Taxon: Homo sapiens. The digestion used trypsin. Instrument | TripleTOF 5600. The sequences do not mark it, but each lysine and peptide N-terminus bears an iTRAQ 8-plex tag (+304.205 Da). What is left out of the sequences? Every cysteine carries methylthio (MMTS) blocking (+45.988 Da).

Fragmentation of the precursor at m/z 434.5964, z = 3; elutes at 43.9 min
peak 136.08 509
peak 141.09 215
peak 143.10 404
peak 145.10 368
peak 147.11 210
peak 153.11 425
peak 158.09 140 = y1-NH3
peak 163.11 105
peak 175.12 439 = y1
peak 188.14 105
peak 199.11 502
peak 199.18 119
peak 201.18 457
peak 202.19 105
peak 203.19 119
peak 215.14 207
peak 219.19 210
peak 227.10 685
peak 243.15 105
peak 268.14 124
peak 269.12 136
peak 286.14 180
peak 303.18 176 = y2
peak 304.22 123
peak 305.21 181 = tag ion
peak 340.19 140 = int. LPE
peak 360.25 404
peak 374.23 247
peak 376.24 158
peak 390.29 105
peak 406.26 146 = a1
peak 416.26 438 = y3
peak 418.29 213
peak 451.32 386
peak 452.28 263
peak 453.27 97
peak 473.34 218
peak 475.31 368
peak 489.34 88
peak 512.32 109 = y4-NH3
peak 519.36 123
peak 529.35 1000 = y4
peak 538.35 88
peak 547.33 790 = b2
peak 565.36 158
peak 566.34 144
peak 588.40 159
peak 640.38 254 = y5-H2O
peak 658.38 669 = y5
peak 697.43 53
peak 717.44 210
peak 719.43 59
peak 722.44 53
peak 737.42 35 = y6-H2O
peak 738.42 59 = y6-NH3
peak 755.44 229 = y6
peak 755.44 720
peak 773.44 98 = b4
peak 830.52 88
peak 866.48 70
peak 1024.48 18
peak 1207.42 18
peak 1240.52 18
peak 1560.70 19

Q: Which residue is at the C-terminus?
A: Arginine [R].

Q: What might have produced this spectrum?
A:
* ELPELLQR | 95%

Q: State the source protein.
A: Programmed cell death 6-interacting protein (PDCD6IP, Q8WUM4), residues 439 to 446.

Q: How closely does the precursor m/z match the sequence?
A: The m/z should be 434.5959 in theory, so the error is +1.2 ppm.

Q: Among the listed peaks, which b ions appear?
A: b2 and b4.

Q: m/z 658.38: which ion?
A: The identity of the m/z 658.38 peak is y5: the last 5 residues (ELLQR), charge 1+.